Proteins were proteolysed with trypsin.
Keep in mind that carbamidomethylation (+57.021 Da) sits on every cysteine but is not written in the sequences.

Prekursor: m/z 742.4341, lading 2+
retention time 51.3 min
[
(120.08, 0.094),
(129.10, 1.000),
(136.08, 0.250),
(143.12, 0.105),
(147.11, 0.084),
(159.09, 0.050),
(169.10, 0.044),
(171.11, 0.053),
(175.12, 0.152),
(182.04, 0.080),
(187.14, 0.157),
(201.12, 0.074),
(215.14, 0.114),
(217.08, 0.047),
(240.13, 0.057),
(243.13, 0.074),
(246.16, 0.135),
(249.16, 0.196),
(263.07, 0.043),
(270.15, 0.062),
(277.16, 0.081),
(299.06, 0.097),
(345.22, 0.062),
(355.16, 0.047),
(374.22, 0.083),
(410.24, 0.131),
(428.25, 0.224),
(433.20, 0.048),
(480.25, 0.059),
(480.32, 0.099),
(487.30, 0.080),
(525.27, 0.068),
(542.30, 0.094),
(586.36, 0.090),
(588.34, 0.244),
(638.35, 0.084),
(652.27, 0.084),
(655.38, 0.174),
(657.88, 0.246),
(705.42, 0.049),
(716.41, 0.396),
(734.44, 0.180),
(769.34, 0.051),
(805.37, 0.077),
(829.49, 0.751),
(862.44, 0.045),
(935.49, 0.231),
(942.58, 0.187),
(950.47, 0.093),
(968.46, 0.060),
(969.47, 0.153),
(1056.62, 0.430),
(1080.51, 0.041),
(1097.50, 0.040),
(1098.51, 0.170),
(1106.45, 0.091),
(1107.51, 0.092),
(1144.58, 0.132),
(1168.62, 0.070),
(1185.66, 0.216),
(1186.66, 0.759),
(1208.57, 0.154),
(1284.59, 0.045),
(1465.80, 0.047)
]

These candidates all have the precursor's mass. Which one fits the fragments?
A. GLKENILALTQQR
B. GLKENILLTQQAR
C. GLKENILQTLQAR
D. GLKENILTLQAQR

The answer is C. Ion matches (b and y): 10 for A, 12 for B, 14 for C and 11 for D.

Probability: 99%
Labelled peaks:
143.12  a2
171.11  b2
175.12  y1
246.16  y2
374.22  y3
410.24  b4-18
428.25  b4
487.30  y4
525.27  b5-17
542.30  b5
588.34  y5
638.35  b6-17
655.38  b6
716.41  y6
829.49  y7
942.58  y8
1056.62  y9
1168.62  y10-17
1185.66  y10